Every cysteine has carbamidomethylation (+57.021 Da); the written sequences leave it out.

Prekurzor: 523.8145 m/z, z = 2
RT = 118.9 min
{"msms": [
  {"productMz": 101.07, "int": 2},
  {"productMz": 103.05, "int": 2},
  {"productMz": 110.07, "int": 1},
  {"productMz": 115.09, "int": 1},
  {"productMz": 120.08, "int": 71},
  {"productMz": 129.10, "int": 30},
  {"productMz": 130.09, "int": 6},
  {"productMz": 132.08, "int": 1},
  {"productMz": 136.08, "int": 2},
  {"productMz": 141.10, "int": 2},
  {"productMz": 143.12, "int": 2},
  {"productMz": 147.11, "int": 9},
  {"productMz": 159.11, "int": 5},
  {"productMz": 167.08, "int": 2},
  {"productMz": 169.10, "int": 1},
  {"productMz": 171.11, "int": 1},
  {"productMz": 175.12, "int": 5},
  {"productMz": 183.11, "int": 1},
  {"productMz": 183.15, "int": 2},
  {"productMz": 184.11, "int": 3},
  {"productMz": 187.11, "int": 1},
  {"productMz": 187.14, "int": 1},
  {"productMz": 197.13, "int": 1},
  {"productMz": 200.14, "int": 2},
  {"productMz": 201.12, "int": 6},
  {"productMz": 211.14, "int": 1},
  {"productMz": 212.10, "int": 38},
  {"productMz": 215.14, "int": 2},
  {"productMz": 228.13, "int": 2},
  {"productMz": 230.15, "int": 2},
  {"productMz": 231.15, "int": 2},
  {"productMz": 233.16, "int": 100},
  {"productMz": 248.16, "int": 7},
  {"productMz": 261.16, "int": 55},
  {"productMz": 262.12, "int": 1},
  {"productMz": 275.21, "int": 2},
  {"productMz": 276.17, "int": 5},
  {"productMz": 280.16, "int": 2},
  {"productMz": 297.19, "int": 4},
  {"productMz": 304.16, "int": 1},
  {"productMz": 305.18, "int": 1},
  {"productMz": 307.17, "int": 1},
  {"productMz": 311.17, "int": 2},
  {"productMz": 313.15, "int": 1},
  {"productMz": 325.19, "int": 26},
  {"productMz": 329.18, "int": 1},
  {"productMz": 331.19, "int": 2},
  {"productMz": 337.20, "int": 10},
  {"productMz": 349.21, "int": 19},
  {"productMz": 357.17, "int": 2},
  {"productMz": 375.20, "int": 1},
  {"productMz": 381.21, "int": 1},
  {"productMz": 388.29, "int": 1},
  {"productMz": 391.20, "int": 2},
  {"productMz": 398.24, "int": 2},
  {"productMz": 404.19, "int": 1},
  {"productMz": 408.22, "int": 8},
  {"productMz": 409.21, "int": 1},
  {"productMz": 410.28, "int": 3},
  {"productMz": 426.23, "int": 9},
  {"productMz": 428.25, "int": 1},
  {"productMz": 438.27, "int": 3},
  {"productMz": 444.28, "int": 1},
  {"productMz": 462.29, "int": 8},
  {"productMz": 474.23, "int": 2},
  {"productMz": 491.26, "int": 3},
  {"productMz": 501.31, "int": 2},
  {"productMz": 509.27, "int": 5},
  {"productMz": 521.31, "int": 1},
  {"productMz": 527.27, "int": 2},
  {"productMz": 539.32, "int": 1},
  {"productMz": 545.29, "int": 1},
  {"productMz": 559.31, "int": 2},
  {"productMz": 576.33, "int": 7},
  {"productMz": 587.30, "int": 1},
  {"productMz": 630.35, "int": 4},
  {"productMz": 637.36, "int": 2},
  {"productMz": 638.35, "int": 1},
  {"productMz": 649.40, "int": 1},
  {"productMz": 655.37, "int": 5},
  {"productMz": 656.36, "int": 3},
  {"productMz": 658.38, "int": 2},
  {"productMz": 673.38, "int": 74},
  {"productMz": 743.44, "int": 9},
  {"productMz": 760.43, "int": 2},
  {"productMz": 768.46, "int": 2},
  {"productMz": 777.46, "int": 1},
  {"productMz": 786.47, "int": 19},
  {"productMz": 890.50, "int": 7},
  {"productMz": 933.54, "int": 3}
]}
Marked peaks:
ion	m/z
y1 +K	147.11
y2 +T	248.16
y3 +T	349.21
y4 +I	462.29
y5 +N	576.33
y6 +P	673.38
y6(2+)	337.20
y7 +I	786.47
y8 +F	933.54
b2 +LF	261.16
y1-H2O	129.10
y1-NH3	130.09
y2-H2O	230.15
y3-H2O	331.19
y4-H2O	444.28
y5-NH3	559.31
y6-H2O	655.37
y6-NH3	656.36
y7-H2O	768.46
a2	233.16
int. IP-CO	183.15
int. PN-CO	184.11
int. IT-CO	187.14
int. IT-H2O	197.13
int. NI-CO	200.14
int. IP	211.14
int. PN	212.10
int. IT	215.14
int. NI	228.13
int. NIT-H2O	311.17
int. IPN	325.19
int. NIT	329.18
int. PNIT	426.23
int. IPNI	438.27
imm F	120.08
Best hit: LFIPNITTK
Reliability: 99%
Mods: none | Molecular formula: C50H83N11O13 | Error: -2.6 ppm | Matched intensity: 80% | Precursor neutral mass: 1045.614 Da

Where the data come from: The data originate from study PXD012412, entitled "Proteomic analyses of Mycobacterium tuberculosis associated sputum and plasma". The study covers Mycobacterium tuberculosis and Homo sapiens. Proteomic survey of sputum and blood plasma from people with active tuberculosis, latent tuberculosis and healthy individuals, aiming to find biomarkers that distinguish infection outcomes. Sample conditions: extract: FASP tryptic digest. The proteins had been digested by trypsin. Setup: Q Exactive, HCD.